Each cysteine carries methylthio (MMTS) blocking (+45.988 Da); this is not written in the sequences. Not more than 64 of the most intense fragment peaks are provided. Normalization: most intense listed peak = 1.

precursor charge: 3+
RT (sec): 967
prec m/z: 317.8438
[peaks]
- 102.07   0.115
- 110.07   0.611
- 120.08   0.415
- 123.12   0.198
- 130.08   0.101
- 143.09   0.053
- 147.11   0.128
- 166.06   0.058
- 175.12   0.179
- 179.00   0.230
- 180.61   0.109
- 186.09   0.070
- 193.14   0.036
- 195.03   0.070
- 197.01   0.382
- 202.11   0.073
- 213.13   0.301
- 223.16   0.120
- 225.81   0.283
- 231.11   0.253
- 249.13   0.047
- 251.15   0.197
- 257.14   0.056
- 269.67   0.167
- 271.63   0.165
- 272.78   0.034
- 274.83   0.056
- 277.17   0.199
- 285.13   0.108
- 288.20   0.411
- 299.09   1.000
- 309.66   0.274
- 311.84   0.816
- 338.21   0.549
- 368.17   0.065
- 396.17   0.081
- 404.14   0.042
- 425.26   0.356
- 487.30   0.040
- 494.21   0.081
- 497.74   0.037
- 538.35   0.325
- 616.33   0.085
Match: EFHLHLR
Estimated confidence: 0.99
Modified residues: none
Intensity explained: 57%
Bonds covered: 6 of 6
Neutral mass: 950.510 Da
Assigned peaks:
110.07  Imm-H
120.08  Imm-F
175.12  y(1)
213.13  y(3)++
223.16  int HL-CO
225.81  y(5)+++
249.13  a(2)
251.15  int HL
257.14  int FH-CO
269.67  y(4)++
274.83  y(6)+++
285.13  int FH
288.20  y(2)
311.84  p-H2O+++
338.21  y(5)++
396.17  b(3)-H2O
425.26  y(3)
538.35  y(4)

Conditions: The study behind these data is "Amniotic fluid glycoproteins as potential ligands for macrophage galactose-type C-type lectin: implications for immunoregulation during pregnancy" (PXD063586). The sample comes from Homo sapiens. Sample conditions: material: amniotic fluid. Digestion of the proteins employed trypsin. Recorded on Orbitrap Exploris 480.